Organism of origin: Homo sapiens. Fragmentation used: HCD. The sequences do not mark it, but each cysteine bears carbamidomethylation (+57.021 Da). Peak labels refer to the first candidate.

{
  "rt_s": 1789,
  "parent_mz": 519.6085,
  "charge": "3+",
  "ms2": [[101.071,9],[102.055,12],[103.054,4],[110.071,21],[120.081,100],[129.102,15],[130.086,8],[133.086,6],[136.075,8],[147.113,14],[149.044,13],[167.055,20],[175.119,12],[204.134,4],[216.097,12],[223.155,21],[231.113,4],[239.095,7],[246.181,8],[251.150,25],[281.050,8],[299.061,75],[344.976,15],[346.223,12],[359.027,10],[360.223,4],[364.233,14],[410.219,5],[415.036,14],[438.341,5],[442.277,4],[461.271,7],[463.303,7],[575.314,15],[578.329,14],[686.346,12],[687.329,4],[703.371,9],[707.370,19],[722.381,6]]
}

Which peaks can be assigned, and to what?
y1 +K: 147.113
y2 +V: 246.181
y3 +N: 360.223
y4 +T: 461.271
y5 +N: 575.314
y6 +Q: 703.371
b2 +HI: 251.150
b3 +I: 364.233
b4 +V: 463.303
b5 +D: 578.329
b6 +E: 707.370
y1-H2O: 129.102
y1-NH3: 130.086
y6-NH3: 686.346
b3-H2O: 346.223
a2: 223.155
int NT: 216.097
imm Q: 101.071
imm E: 102.055
imm H: 110.071
imm F: 120.081

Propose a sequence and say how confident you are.
HIIVDEFQNTNVK
Probability correct: 0.99